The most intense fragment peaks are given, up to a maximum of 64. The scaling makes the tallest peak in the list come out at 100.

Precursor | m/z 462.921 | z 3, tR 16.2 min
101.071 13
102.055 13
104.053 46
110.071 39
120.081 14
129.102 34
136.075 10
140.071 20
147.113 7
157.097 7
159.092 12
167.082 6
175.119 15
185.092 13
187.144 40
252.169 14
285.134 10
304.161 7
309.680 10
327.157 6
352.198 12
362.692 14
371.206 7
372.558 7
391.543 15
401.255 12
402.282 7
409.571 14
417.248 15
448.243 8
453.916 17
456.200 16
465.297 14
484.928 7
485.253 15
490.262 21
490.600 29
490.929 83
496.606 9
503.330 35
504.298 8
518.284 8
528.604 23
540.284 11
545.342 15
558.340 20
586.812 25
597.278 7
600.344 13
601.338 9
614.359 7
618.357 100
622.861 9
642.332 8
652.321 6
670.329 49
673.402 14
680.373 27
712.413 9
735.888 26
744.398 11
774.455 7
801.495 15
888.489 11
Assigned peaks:
110.071  immonium H
120.081  immonium F
129.102  y1-H2O
147.113  y1
187.144  a2
252.169  y4(2+)
309.680  y5(2+)
327.157  b6-NH3(2+)
352.198  b3
391.543  y10(3+)
402.282  y3
456.200  internal-HFNG
503.330  y4
518.284  y9(2+)
586.812  y10(2+)
600.344  y5-H2O
618.357  y5
642.332  a6
652.321  b6-H2O
670.329  b6
888.489  y8
Best hit: TLHFNGVDTVRK
Match probability: 0.99
Theoretical neutral mass: 1385.7415 Da
Bonds covered: 8 of 11
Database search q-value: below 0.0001
Protein: chitinase (Amuc_2164, B2UPU3)
Measured neutral mass: 1385.741 Da
Likely interfering peptide: ETMQDEWKKQKLER (4+, m/z 462.99): y1 175.119, y2 304.161, y3 417.248, y4 545.342, y5 673.402, y6 801.495

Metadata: Organism of origin: Akkermansia muciniphila ATCC BAA-835. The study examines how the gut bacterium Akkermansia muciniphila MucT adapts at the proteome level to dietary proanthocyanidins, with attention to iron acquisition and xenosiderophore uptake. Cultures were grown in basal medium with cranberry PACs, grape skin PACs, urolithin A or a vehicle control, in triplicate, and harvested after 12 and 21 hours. Conditions of this sample: strain: MucT (ATCC BAA-835); material: cells; medium: basal medium; treatment: vehicle control; time: 21 h. The proteins underwent trypsin digestion. Spectra were recorded on Orbitrap Exploris 480 using HCD fragmentation.